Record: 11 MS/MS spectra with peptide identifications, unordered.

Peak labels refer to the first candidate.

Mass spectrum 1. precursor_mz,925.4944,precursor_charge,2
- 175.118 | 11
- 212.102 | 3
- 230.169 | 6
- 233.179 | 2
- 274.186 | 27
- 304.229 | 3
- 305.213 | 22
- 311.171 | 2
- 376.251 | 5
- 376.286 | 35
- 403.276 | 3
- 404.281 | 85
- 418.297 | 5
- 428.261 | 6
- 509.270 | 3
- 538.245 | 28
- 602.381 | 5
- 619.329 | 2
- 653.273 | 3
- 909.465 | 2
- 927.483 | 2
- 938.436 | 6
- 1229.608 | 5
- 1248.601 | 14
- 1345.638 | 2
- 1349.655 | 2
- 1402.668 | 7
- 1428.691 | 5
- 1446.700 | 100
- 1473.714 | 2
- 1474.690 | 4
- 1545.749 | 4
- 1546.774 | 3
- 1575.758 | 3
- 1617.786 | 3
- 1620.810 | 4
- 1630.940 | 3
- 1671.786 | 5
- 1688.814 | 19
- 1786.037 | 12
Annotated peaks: 175.118 -> y1 +R; 538.245 -> y4 +LTC[+45.9877]; 653.273 -> y5 +D; 938.436 -> y8 +SVV; 1248.601 -> y11 +PNV; 1349.655 -> y12 +T; 1446.700 -> y13 +P; 404.281 -> b1 +[+304.2071]-V; 602.381 -> b3 +PT; 1428.691 -> y13-H2O; 376.286 -> a1; 212.102 -> int PN; 311.171 -> int PNV; 509.270 -> int PTPNV; 305.213 -> whole tag
First choice: [+304.2071]-VPTPNVSVVDLTC[+45.9877]R (strong, 90%)

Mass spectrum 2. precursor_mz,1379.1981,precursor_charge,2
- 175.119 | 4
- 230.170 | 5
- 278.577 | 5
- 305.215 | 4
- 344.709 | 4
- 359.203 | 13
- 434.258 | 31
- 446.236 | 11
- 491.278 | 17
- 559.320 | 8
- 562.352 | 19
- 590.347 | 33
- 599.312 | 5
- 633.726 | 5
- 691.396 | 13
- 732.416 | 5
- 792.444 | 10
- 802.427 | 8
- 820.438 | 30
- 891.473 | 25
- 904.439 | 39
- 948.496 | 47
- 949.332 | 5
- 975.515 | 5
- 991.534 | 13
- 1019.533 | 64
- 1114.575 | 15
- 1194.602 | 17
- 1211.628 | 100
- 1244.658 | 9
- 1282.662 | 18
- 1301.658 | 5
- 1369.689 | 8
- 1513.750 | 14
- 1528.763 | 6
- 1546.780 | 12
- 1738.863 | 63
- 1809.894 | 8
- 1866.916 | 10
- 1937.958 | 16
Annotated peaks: 175.119 -> y1 +R; 359.203 -> y3 +PS; 446.236 -> y4 +S; 559.320 -> y5 +L; 904.439 -> y8 +PC[+45.9877]V; 1114.575 -> y10 +PL; 1211.628 -> y11 +P; 1282.662 -> y12 +A; 1369.689 -> y13 +S; 1513.750 -> y15 +GS; 1738.863 -> y17 +PQ; 1809.894 -> y18 +A; 1866.916 -> y19 +G; 1937.958 -> y20 +A; 434.258 -> b1 +[+304.2071]-E; 491.278 -> b2 +G; 590.347 -> b3 +V; 691.396 -> b4 +T; 820.438 -> b5 +E; 891.473 -> b6 +A; 948.496 -> b7 +G; 1019.533 -> b8 +A; 1301.658 -> b11 +PQG; 1546.780 -> b14 +SSA; 1194.602 -> y11-NH3; 802.427 -> b5-H2O; 1528.763 -> b14-H2O; 562.352 -> a3; 792.444 -> a5; 991.534 -> a8; 305.215 -> whole tag
First choice: [+304.2071]-EGVTEAGAPQGSSAPPLPC[+45.9877]VLSPSR (strong, 90%)

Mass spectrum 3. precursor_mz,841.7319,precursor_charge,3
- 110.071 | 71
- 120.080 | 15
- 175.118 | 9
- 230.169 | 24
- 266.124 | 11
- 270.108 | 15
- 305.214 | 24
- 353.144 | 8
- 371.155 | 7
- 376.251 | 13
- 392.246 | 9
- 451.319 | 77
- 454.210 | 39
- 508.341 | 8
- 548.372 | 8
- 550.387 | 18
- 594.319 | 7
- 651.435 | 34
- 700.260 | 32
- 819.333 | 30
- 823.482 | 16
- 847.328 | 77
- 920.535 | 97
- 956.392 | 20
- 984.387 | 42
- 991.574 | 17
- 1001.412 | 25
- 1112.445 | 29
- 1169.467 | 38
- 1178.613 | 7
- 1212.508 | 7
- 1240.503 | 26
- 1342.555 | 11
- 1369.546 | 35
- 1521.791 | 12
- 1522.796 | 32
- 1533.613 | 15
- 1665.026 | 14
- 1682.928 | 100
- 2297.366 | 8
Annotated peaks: 451.319 -> y1 +K[+304.2071]; 550.387 -> y2 +V; 651.435 -> y3 +T; 823.482 -> y5 +GD; 920.535 -> y6 +P; 991.574 -> y7 +A; 454.210 -> b1 +[+304.2071]-C[+45.9877]; 700.260 -> b3 +PC[+45.9877]; 847.328 -> b4 +F; 984.387 -> b5 +H; 1112.445 -> b6 +Q; 1169.467 -> b7 +G; 1240.503 -> b8 +A; 1369.546 -> b9 +E; 1521.791 -> y12-H2O; 819.333 -> a4; 956.392 -> a5; 1212.508 -> a8; 266.124 -> int HQ; 270.108 -> int PGD; 371.155 -> int PGDT; 110.071 -> H immonium; 120.080 -> F immonium; 305.214 -> whole tag
First choice: [+304.2071]-C[+45.9877]PC[+45.9877]FHQGAEYAPGDTVK[+304.2071] (strong, 90%)

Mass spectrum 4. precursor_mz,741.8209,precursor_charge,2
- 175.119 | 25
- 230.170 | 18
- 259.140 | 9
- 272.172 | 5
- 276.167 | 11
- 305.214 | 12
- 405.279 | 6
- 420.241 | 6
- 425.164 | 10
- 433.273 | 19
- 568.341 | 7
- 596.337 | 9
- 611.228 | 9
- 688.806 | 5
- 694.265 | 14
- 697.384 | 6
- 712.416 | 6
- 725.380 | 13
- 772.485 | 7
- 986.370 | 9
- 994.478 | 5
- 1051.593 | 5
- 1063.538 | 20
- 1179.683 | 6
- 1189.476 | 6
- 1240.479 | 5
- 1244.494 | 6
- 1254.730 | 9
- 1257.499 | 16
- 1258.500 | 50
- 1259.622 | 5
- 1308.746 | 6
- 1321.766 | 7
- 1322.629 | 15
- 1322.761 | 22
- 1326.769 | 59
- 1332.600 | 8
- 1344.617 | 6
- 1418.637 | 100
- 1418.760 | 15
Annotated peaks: 175.119 -> y1 +R; 276.167 -> y2 +T; 425.164 -> y3 +C[+45.9877]; 611.228 -> y5 +GE; 433.273 -> b1 +[+304.2071]-Q; 596.337 -> b2 +Y; 725.380 -> b3 +E; 259.140 -> y2-NH3; 694.265 -> y6-CH4SO; 986.370 -> y8-CH4SO; 994.478 -> b6-CH4SO; 1189.476 -> b7-H2O; 405.279 -> a1; 568.341 -> a2; 697.384 -> a3; 305.214 -> whole tag
First choice: [+304.2071]-QYEM[+15.9949]GEC[+45.9877]TR (strong, 90%)

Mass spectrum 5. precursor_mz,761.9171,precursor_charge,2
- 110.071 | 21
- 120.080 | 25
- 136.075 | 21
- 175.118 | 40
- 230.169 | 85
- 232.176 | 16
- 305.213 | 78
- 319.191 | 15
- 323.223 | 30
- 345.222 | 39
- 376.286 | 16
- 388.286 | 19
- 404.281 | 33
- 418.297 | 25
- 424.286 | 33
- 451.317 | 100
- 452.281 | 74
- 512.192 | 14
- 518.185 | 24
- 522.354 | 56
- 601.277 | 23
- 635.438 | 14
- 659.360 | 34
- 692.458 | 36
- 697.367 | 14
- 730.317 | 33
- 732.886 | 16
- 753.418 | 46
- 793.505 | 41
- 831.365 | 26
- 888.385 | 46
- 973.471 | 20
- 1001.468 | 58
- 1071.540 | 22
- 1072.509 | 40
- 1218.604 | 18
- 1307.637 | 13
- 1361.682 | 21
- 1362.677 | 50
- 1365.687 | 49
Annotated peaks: 451.317 -> y1 +K[+304.2071]; 522.354 -> y2 +A; 635.438 -> y3 +L; 692.458 -> y4 +G; 793.505 -> y5 +T; 1071.540 -> y7 +C[+45.9877]E; 452.281 -> b1 +[+304.2071]-F; 601.277 -> b2 +C[+45.9877]; 730.317 -> b3 +E; 831.365 -> b4 +T; 888.385 -> b5 +G; 1001.468 -> b6 +L; 1072.509 -> b7 +A; 424.286 -> a1; 973.471 -> a6; 120.080 -> F immonium; 305.213 -> whole tag
First choice: [+304.2071]-FC[+45.9877]ETGLAK[+304.2071] (strong, 90%)

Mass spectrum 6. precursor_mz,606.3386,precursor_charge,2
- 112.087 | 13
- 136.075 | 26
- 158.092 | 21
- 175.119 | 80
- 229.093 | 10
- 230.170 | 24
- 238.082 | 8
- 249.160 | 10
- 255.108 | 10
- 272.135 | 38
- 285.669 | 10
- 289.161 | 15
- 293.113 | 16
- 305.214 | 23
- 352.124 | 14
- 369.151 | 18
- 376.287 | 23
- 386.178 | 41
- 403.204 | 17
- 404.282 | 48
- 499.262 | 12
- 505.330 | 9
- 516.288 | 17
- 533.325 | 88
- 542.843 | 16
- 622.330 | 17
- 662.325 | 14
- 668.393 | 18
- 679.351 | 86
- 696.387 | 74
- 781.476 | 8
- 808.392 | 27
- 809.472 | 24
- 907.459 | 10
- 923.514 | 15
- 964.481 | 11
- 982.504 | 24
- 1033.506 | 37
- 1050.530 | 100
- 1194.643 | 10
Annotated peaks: 175.119 -> y1 +R; 289.161 -> y2 +N; 403.204 -> y3 +N; 516.288 -> y4 +L; 679.351 -> y5 +Y; 808.392 -> y6 +E; 404.282 -> b1 +[TMTpro]-V; 533.325 -> b2 +E; 696.387 -> b3 +Y; 809.472 -> b4 +L; 923.514 -> b5 +N; 158.092 -> y1-NH3; 272.135 -> y2-NH3; 386.178 -> y3-NH3; 499.262 -> y4-NH3; 662.325 -> y5-NH3; 376.287 -> a1; 505.330 -> a2; 668.393 -> a3; 781.476 -> a4; 229.093 -> int NN; 293.113 -> int EY; 112.087 -> R-NH3 immonium; 136.075 -> Y immonium; 305.214 -> whole tag
First choice: [TMTpro]-VEYLNNR (very strong, 99%)
Chemical formula: C47[13C]7H87N13[15N]2O16

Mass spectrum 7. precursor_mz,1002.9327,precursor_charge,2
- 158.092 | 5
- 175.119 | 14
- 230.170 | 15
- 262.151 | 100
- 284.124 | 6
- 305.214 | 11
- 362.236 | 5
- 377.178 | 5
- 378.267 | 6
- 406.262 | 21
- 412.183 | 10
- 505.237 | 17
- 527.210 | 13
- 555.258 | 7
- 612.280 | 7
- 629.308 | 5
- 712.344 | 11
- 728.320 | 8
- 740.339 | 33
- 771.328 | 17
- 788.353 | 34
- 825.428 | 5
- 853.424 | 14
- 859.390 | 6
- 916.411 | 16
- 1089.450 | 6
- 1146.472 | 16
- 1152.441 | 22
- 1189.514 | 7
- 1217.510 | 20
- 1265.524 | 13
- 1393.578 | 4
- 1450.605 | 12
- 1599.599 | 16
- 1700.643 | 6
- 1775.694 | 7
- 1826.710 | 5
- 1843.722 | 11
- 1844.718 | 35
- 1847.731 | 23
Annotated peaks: 175.119 -> y1 +R; 262.151 -> y2 +S; 377.178 -> y3 +D; 505.237 -> y4 +Q; 788.353 -> y7 +PGE; 859.390 -> y8 +A; 916.411 -> y9 +G; 1152.441 -> y11 +C[+45.9877]S; 1265.524 -> y12 +I; 1393.578 -> y13 +Q; 1450.605 -> y14 +G; 1599.599 -> y15 +C[+45.9877]; 406.262 -> b1 +[+304.2071]-T; 555.258 -> b2 +C[+45.9877]; 612.280 -> b3 +G; 740.339 -> b4 +Q; 853.424 -> b5 +I; 1089.450 -> b7 +C[+45.9877]S; 1146.472 -> b8 +G; 1217.510 -> b9 +A; 158.092 -> y1-NH3; 771.328 -> y7-NH3; 378.267 -> a1; 712.344 -> a4; 825.428 -> a5; 1189.514 -> a9; 284.124 -> int PGE; 412.183 -> int PGEQ; 527.210 -> int PGEQD; 305.214 -> whole tag
First choice: [+304.2071]-TC[+45.9877]GQIC[+45.9877]SGAPGEQDSR (strong, 90%)

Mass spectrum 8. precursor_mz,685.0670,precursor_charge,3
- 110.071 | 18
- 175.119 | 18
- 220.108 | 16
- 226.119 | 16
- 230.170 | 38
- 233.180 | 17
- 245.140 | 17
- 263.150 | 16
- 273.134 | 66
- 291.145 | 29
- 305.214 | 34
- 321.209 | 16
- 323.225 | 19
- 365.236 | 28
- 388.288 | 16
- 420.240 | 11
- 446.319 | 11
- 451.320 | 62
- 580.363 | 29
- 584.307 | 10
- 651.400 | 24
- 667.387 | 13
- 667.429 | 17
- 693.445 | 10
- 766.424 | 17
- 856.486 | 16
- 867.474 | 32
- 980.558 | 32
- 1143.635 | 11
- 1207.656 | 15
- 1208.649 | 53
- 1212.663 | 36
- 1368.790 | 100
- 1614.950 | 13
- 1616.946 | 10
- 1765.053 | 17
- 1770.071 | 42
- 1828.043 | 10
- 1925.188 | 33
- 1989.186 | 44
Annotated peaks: 451.320 -> y1 +K[TMTpro]; 580.363 -> y2 +E; 693.445 -> y3 +I; 305.214 -> whole tag
First choice: [TMTpro]-K[TMTpro]M[Oxidation]VM[Oxidation]ETIEK[TMTpro] (strong, 90%)
Chemical formula: C71[13C]21H160N14[15N]6O26S2

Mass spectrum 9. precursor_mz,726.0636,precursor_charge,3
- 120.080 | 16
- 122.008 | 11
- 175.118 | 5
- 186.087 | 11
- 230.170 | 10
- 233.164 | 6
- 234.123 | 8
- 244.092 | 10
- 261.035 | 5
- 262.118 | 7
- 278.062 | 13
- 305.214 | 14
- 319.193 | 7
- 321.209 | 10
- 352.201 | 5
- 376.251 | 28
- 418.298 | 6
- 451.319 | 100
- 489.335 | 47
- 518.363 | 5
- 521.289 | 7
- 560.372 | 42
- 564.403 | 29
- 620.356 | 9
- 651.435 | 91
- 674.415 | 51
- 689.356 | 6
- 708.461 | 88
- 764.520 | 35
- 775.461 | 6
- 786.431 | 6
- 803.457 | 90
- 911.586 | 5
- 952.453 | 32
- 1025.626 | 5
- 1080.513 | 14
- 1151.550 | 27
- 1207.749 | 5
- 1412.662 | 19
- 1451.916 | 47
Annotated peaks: 451.319 -> y1 +K[+304.2071]; 564.403 -> y2 +I; 651.435 -> y3 +S; 764.520 -> y4 +I; 911.586 -> y5 +F; 1025.626 -> y6 +N; 376.251 -> b1 +[+304.2071]-A; 489.335 -> b2 +I; 560.372 -> b3 +A; 674.415 -> b4 +N; 803.457 -> b5 +E; 952.453 -> b6 +C[+45.9877]; 1080.513 -> b7 +Q; 1151.550 -> b8 +A; 1412.662 -> b10 +NF; 786.431 -> b5-NH3; 775.461 -> a5; 186.087 -> int AN; 234.123 -> int NF-CO; 244.092 -> int NE; 262.118 -> int NF; 278.062 -> int C[+45.9877]Q; 120.080 -> F immonium; 305.214 -> whole tag
First choice: [+304.2071]-AIANEC[+45.9877]QANFISIK[+304.2071] (strong, 90%)

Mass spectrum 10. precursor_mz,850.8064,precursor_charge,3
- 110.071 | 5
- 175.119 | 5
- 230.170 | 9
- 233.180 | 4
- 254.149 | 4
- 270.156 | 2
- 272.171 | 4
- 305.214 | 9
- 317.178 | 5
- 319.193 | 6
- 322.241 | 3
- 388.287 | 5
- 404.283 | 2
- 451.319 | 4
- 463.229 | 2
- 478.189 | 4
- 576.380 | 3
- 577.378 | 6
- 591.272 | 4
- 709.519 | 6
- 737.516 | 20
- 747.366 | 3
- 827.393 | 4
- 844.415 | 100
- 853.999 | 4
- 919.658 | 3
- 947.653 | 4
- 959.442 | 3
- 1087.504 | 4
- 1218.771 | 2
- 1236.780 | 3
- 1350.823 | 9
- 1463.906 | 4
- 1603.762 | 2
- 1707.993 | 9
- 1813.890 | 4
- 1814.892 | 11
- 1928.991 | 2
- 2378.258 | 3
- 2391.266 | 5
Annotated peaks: 175.119 -> y1 +R; 272.171 -> y2 +P; 478.189 -> y4 +GC[+45.9877]; 591.272 -> y5 +L; 747.366 -> y7 +GV; 844.415 -> y8 +P; 959.442 -> y9 +D; 1087.504 -> y10 +Q; 1603.762 -> y15; 1813.890 -> y17 +PI; 737.516 -> b1 +[+304.2071]-K[+304.2071]; 947.653 -> b3 +PI; 1236.780 -> b6 +STT; 1350.823 -> b7 +N; 1463.906 -> b8 +L; 853.999 -> b10^2+ +QD; 827.393 -> y8-NH3; 1218.771 -> b6-H2O; 709.519 -> a1; 919.658 -> a3; 254.149 -> int PGV; 305.214 -> whole tag
First choice: [+304.2071]-K[+304.2071]PISTTNLQDPGVLGC[+45.9877]PR (strong, 90%)

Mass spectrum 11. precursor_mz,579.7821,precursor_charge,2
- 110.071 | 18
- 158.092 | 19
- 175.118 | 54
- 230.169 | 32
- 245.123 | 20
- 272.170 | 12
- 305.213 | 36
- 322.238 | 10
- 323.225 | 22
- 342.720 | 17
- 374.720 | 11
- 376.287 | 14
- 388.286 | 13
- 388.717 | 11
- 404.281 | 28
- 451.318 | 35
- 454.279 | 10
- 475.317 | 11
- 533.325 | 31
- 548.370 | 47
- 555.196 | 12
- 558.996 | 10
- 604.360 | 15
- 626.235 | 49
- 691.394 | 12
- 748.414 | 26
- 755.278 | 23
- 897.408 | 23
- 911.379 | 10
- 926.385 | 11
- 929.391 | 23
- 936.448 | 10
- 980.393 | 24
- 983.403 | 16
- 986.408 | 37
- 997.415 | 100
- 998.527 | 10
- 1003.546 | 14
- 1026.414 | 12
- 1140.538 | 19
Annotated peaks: 175.118 -> y1 +R; 555.196 -> y5; 626.235 -> y6 +A; 755.278 -> y7 +E; 404.281 -> b1 +[+304.2071]-V; 533.325 -> b2 +E; 604.360 -> b3 +A; 691.394 -> b4 +S; 748.414 -> b5 +G; 897.408 -> b6 +C[+45.9877]; 158.092 -> y1-NH3; 245.123 -> y2-NH3; 376.287 -> a1; 305.213 -> whole tag
First choice: [+304.2071]-VEASGC[+45.9877]SR (strong, 90%)

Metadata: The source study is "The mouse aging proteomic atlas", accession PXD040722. Taxonomy: Mus musculus. Enzymatic digestion was performed using trypsin. Measurements were performed with Orbitrap Fusion Lumos as the instrument.